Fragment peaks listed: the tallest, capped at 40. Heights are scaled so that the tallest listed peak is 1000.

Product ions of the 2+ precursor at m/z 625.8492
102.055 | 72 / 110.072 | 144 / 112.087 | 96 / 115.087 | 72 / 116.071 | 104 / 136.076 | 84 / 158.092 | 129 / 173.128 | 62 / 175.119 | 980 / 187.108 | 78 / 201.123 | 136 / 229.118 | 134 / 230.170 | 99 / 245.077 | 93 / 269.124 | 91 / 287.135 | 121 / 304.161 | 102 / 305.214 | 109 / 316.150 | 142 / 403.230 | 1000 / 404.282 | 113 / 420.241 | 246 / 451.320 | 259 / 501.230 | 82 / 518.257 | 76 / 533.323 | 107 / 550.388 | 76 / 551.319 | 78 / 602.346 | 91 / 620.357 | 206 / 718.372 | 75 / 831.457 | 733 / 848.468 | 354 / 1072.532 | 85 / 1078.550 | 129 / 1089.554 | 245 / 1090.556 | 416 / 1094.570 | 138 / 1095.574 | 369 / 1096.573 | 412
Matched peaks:
- 175.119: y1 +R
- 304.161: y2 +E
- 403.230: y3 +V
- 518.257: y4 +D
- 718.372: y6 +SI
- 831.457: y7 +I
- 420.241: b1 +[+304.2071]-D
- 533.323: b2 +I
- 620.357: b3 +S
- 848.468: b5 +ID
- 158.092: y1-NH3
- 287.135: y2-NH3
- 501.230: y4-NH3
- 602.346: b3-H2O
- 173.128: IS-CO internal
- 201.123: IS internal
- 229.118: ID internal
- 316.150: SID internal
- 102.055: immonium E
- 112.087: immonium R-NH3
- 305.214: intact tag
Ranked matches:
1. [+304.2071]-DISIDVER, 99%
Modifications: a TMTpro tag on the N-terminus
Calculated mass: 1249.6839 Da
Precursor mass error: -0.0 ppm
Share of listed intensity explained: 62%
Backbone bonds with an ion: 7 of 7
Protein match: Biorientation of chromosomes in cell division protein 1-like 1 (BOD1L1, Q8NFC6)
Measured neutral mass: 1249.684 Da

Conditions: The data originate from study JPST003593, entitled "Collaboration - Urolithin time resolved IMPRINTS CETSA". The sample derives from Homo sapiens. Conditions of this sample: strain: HEK293; material: cells; fraction: 2. The proteins were cleaved with trypsin. The instrument in this experiment was Q Exactive; ions were fragmented by HCD.